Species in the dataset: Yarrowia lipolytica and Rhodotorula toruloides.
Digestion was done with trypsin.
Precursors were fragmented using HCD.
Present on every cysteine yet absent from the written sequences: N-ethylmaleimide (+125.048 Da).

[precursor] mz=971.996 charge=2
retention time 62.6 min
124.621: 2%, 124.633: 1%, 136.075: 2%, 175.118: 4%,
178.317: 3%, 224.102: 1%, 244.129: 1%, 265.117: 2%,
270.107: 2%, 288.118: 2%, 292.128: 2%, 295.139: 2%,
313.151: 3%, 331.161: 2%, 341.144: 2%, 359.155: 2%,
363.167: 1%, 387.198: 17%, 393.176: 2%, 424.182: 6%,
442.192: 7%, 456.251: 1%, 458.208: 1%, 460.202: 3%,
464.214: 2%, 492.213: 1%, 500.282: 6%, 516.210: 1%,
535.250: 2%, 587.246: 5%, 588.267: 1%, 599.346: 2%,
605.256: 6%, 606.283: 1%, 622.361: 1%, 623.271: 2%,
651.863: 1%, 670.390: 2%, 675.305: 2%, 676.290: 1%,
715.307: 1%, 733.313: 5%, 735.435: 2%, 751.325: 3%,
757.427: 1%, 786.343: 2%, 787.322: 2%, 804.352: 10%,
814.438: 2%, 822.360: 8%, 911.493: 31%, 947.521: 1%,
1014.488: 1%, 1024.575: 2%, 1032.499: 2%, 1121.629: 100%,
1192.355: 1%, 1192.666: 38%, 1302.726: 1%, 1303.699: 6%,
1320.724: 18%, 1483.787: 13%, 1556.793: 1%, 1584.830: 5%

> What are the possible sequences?
ESAATYQAPLPGSAVLPDR
Confidence: high, 99%

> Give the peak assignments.
136.075 immonium Y, 175.118 y1, 244.129 internal-AAT, 265.117 internal-TY, 270.107 b3-H2O, 288.118 b3, 292.128 internal-YQ, 313.151 internal-PGSA, 331.161 a4, 341.144 b4-H2O, 359.155 b4, 363.167 internal-YQA, 387.198 y3, 393.176 internal-TYQ, 442.192 b5-H2O, 456.251 y9 2+, 460.202 b5, 464.214 internal-ATYQ, 500.282 y4, 599.346 y5, 605.256 b6-H2O, 623.271 b6, 651.863 y13-H2O 2+, 670.390 y6, 733.313 b7-H2O, 751.325 b7, 804.352 b8-H2O, 814.438 y8, 822.360 b8, 911.493 y9, 1014.488 b10-H2O, 1024.575 y10, 1032.499 b10, 1121.629 y11, 1192.666 y12, 1303.699 y13-NH3, 1320.724 y13, 1483.787 y14, 1556.793 b16, 1584.830 y15

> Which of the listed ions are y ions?
y1, y3, y4, y5, y6, y8, y9, y10, y11, y12, y13, y14 and y15.

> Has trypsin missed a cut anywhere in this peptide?
No site was missed.